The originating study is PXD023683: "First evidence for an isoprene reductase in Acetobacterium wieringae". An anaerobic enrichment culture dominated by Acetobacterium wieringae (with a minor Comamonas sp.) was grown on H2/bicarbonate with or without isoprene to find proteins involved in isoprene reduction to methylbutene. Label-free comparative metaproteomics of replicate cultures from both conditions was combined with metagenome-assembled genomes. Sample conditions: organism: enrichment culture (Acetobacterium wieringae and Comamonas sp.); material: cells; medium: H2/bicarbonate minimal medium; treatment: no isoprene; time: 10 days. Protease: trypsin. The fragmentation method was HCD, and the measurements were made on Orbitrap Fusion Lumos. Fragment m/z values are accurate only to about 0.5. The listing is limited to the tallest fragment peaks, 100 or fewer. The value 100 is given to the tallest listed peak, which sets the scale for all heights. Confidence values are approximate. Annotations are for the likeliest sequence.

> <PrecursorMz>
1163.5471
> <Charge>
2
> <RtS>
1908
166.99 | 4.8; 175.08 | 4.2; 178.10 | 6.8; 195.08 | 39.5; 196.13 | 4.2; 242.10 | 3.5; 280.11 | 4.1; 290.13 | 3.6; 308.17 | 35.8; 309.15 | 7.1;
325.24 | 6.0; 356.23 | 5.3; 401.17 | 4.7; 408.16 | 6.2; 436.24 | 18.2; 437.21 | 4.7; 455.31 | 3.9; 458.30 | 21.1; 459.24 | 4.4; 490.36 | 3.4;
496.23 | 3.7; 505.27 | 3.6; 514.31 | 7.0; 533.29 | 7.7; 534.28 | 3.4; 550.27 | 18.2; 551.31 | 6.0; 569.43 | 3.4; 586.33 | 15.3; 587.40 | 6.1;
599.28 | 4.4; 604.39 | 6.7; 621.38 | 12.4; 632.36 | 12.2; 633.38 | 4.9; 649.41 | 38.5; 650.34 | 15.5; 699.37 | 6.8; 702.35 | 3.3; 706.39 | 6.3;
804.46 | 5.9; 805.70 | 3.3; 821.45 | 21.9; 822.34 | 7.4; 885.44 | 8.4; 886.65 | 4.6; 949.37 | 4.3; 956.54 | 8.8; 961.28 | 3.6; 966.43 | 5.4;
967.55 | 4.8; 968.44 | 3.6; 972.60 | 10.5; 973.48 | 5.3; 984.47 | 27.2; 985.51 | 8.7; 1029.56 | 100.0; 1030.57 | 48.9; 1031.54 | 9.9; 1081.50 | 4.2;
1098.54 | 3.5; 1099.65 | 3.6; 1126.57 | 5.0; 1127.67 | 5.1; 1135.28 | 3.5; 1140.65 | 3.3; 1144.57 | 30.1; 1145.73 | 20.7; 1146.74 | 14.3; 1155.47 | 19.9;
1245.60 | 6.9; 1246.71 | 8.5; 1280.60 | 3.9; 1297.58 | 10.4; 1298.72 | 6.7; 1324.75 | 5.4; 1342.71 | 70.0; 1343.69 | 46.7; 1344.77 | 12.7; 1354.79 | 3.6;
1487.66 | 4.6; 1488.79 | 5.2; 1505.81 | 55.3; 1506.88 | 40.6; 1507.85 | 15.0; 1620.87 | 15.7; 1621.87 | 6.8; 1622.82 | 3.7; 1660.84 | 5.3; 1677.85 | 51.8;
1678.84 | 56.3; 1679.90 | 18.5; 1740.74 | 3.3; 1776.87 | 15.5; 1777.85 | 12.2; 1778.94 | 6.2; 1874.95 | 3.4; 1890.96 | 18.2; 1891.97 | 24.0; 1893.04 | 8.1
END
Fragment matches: 175.08 is y1; 178.10 is b2-17; 195.08 is b2; 290.13 is b3-18; 308.17 is b3; 401.17 is y3; 436.24 is b4; 437.21 is b4 isotope; 458.30 is y4; 459.24 is y4 isotope; 533.29 is b5-17; 534.28 is b5-17 isotope; 550.27 is b5; 551.31 is b5 isotope; 586.33 is y5; 587.40 is y5 isotope; 621.38 is a6; 632.36 is b6-17; 633.38 is b6-17 isotope; 649.41 is b6; 650.34 is b6 isotope; 699.37 is y6; 706.39 is b7; 804.46 is b8-17; 821.45 is b8; 822.34 is b8 isotope; 885.44 is y7; 956.54 is a9; 966.43 is b9-18; 972.60 is y8; 973.48 is y8 isotope; 984.47 is b9; 985.51 is b9 isotope; 1029.56 is y9; 1030.57 is y9 isotope; 1081.50 is b10; 1126.57 is y10-18; 1135.28 is y20^2+; 1144.57 is y10; 1145.73 is y10 isotope; 1155.47 is precursor-17^2+; 1245.60 is y11; 1280.60 is b12-17; 1297.58 is b12; 1298.72 is b12 isotope; 1324.75 is y12-18; 1342.71 is y12; 1343.69 is y12 isotope; 1354.79 is b13; 1487.66 is y13-18; 1488.79 is y13-17; 1505.81 is y13; 1506.88 is y13 isotope; 1620.87 is y14; 1621.87 is y14 isotope; 1660.84 is y15-17; 1677.85 is y15; 1678.84 is y15 isotope; 1740.74 is b16; 1776.87 is y16; 1777.85 is y16 isotope; 1890.96 is y17; 1891.97 is y17 isotope
Suggested sequence: GHIQNVGDYPTDGSWIQGPER
Confidence: near certain, 99%
Also possible: none found
Molecular formula: C101H148N30O34; Theoretical neutral mass: 2325.0774 Da; Mass error: +1.0 ppm; Share of listed intensity explained: 83%; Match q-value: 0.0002; Measured neutral mass: 2325.080 Da